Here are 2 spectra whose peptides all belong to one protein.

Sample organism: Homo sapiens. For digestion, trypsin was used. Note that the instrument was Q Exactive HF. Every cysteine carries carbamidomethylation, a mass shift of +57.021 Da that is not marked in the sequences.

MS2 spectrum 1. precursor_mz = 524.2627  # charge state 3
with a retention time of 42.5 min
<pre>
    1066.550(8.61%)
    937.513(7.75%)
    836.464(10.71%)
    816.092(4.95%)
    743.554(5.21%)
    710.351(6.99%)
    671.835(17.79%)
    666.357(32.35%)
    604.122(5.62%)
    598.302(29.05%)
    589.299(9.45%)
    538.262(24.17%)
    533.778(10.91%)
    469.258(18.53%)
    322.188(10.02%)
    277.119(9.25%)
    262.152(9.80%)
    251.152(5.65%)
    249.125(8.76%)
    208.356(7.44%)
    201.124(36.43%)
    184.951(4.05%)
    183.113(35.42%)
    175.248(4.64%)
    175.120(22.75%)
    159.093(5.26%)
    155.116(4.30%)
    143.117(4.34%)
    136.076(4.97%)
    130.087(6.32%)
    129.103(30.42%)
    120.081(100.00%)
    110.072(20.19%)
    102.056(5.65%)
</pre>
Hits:
- EVFEETGIKSEFR 99%
Identified fragments: 120.081: immonium F, 201.124: a2, 666.357: y5, 598.302: y10++, 538.262: y4, 175.120: y1, 469.258: y8++, 671.835: y11++, 533.778: y9++, 836.464: y7, 322.188: y2, 589.299: y10-H2O++, 277.119: FE internal, 249.125: FE-CO internal, 1066.550: y9, 937.513: y8, 102.056: a1

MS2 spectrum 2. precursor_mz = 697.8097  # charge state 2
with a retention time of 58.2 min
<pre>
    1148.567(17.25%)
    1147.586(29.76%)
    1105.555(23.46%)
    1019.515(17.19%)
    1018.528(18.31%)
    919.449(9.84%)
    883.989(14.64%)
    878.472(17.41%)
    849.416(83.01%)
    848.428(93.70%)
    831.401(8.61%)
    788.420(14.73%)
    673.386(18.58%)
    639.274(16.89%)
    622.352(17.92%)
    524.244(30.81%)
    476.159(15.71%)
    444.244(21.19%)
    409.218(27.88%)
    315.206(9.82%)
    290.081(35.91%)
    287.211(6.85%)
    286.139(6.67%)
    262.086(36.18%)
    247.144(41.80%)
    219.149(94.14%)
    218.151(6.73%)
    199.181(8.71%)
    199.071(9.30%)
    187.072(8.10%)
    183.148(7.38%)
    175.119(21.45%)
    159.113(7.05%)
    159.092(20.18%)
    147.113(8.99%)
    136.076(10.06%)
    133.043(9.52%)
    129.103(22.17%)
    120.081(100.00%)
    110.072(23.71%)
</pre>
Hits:
- CEWMDLNDLAK 99%
Identified fragments: 262.086: a2, 290.081: b2, 1105.555: y9, 129.103: y1-H2O, 159.092: immonium W, 673.386: y6, 476.159: b3, 788.420: y7, 919.449: y8, 133.043: a1, 147.113: y1, 218.151: y2

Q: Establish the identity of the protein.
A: Nucleoside diphosphate-linked moiety X motif 6 (NUDT6, P53370).

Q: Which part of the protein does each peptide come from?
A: EVFEETGIKSEFR (191-203), CEWMDLNDLAK (246-256).

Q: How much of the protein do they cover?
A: 24 of 316 amino acid residues (8%).